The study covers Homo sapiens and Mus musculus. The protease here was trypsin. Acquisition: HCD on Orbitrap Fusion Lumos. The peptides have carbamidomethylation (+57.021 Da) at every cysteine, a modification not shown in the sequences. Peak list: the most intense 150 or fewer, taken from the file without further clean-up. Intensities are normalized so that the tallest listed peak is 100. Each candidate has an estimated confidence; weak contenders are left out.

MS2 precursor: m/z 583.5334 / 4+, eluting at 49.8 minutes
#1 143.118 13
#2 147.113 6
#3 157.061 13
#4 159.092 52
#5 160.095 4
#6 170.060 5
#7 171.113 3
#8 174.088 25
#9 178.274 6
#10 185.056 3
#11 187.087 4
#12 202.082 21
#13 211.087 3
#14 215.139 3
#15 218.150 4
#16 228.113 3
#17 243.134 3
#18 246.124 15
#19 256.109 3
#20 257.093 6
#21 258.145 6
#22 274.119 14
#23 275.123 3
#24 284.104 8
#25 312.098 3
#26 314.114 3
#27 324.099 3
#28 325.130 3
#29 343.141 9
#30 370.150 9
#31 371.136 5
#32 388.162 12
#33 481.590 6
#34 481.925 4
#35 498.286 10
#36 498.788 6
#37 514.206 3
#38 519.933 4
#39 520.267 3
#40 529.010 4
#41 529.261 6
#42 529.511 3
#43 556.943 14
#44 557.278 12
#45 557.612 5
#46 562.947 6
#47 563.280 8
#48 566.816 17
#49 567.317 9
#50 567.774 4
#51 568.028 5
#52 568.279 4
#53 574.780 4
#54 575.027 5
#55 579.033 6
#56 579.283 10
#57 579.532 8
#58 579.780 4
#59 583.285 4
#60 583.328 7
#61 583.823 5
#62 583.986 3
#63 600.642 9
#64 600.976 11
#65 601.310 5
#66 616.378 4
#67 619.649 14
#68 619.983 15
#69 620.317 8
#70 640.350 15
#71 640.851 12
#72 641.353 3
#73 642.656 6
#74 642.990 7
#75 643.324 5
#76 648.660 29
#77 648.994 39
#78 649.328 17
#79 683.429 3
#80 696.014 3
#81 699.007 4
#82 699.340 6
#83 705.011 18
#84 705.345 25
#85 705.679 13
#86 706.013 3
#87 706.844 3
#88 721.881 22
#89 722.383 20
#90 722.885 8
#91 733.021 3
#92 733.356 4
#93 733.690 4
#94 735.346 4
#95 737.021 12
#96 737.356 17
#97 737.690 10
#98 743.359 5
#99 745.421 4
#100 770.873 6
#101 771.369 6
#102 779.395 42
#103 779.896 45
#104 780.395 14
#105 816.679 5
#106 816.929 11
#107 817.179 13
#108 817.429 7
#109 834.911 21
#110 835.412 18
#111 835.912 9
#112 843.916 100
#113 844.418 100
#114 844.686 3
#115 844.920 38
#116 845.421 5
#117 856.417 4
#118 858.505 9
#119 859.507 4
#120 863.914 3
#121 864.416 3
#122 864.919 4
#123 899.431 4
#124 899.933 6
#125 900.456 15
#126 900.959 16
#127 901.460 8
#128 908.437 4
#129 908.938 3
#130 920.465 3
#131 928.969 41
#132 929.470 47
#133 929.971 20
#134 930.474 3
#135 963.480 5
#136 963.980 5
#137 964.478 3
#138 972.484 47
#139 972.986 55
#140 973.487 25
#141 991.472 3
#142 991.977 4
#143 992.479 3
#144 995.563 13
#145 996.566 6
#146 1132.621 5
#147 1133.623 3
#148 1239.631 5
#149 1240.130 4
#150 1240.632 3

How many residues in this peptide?
The peptide is 19 residues long.

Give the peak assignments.
internal GI-CO = 143.12, y1 = 147.11, W immonium = 159.09, W immonium isotope = 160.10, internal GI = 171.11, a2 = 174.09, b2-NH3 = 185.06, b2 = 202.08, internal IE-CO = 215.14, y2 = 218.15, internal IE = 243.13, internal SW-CO = 246.12, internal SW-H2O = 256.11, internal SGI = 258.15, internal SW = 274.12, internal HH = 275.12, b3-H2O = 370.15, b3-NH3 = 371.14, b3 = 388.16, y11+++ = 481.59, y11+++ isotope = 481.93, y8++ = 498.29, y8++ isotope = 498.79, b5-H2O = 514.21, y12+++ = 519.93, y12+++ isotope = 520.27, y13+++ = 562.95, y13+++ isotope = 563.28, y9++ = 566.82, y9++ isotope = 567.32, p-H2O++++ = 579.03, p-NH3++++ = 579.28, p-NH3++++ isotope = 579.53, p-NH3++++ 2nd isotope = 579.78, y14+++ = 600.64, y14+++ isotope = 600.98, y14+++ 2nd isotope = 601.31, y5 = 616.38, y15+++ = 619.65, y15+++ isotope = 619.98, y15+++ 2nd isotope = 620.32, y10++ = 640.35, y10++ isotope = 640.85, y10++ 2nd isotope = 641.35, y16+++ = 648.66, y16+++ isotope = 648.99, y16+++ 2nd isotope = 649.33, y11++ = 721.88, y11++ isotope = 722.38, y11++ 2nd isotope = 722.89, y6 = 745.42, y12++ = 779.40, y12++ isotope = 779.90, y12++ 2nd isotope = 780.40, y13-H2O++ = 834.91, y13-H2O++ isotope = 835.41, y13-H2O++ 2nd isotope = 835.91, y13++ = 843.92, y13++ isotope = 844.42, y13++ 2nd isotope = 844.92, y13++ 3rd isotope = 845.42, y7 = 858.51, y7 isotope = 859.51, y14++ = 900.46, y14++ isotope = 900.96, y14++ 2nd isotope = 901.46, y15++ = 928.97, y15++ isotope = 929.47, y15++ 2nd isotope = 929.97, y15++ 3rd isotope = 930.47, y16-H2O++ = 963.48, y16-H2O++ isotope = 963.98, y16-H2O++ 2nd isotope = 964.48, y16++ = 972.48, y16++ isotope = 972.99, y16++ 2nd isotope = 973.49, y8 = 995.56, y8 isotope = 996.57, y9 = 1132.62, y9 isotope = 1133.62

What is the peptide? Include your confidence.
- NSWSGIEDYFHHLERELAK | 0.99

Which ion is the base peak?
m/z 843.916 is due to y13++, that is, the last 13 residues (EDYFHHLERELAK), charge 2+.

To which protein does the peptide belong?
Protein Aster-A (GRAMD1A, Q96CP6, Homo sapiens), residues 514 to 532.

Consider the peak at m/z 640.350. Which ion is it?
m/z 640.350 = y10++; the last 10 residues (FHHLERELAK), charge 2+.